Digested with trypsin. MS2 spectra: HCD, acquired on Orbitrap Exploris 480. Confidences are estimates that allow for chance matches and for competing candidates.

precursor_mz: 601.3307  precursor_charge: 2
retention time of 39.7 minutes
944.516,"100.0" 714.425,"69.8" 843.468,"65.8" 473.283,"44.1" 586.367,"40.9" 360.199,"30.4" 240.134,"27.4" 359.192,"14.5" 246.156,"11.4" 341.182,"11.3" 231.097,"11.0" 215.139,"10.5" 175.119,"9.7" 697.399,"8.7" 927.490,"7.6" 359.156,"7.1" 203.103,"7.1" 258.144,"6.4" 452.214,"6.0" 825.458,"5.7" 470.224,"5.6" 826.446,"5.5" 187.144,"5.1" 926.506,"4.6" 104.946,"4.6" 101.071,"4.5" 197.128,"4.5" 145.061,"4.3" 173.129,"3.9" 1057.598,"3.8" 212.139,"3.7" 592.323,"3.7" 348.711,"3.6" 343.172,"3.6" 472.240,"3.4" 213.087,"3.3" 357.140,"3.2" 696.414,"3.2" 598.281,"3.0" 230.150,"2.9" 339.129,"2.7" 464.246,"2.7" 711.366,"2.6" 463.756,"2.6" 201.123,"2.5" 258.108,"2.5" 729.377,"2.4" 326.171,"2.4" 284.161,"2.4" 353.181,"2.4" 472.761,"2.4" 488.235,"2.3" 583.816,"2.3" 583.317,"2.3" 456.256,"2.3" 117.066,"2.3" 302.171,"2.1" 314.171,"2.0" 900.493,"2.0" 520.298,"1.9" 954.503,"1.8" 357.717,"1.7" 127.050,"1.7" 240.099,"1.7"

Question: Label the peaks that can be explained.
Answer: y1 +R (175.12) | y2 +A (246.16) | y3 +N (360.20) | y4 +L (473.28) | y5 +L (586.37) | y6 +Q (714.43) | y6 2+ (357.72) | y7 +E (843.47) | y8 +T (944.52) | y8 2+ (472.76) | y9 +I (1057.60) | b2 +GS (145.06) | b3 +I (258.14) | b4 +T (359.19) | b5 +E (488.24) | b7 +QL (729.38) | y3-NH3 (343.17) | y4-NH3 (456.26) | y6-NH3 (697.40) | y7-H2O (825.46) | y7-NH3 (826.45) | y8-H2O (926.51) | y8-NH3 (927.49) | y8-H2O 2+ (463.76) | y8-NH3 2+ (464.25) | y9-H2O 2+ (520.30) | b2-H2O (127.05) | b3-H2O (240.13) | b4-H2O (341.18) | b5-H2O (470.22) | b6-H2O (598.28) | b7-H2O (711.37) | a2 (117.07) | a3 (230.15) | precursor-H2O 2+ (592.32) | int(SI-CO) (173.13) | int(IT-CO) (187.14) | int(IT-H2O) (197.13) | int(SI) (201.12) | int(TE-CO) (203.10) | int(TE-H2O) (213.09) | int(IT) (215.14) | int(TE) (231.10) | int(EQ-H2O) (240.10) | int(EQ) (258.11) | int(SIT-H2O) (284.16) | int(SIT) (302.17) | int(TEQ) (359.16) | int(ITEQ) (472.24) | imm Q (101.07)

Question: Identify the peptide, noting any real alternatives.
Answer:
1) GSITEQLLNAR [confident]

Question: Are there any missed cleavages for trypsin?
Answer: The peptide contains none.

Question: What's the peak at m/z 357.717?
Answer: m/z 357.717, ion y6 2+, the last 6 residues (QLLNAR), charge 2+.

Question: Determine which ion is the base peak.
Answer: m/z 944.516 represents y8, namely the last 8 residues (TEQLLNAR), charge 1+.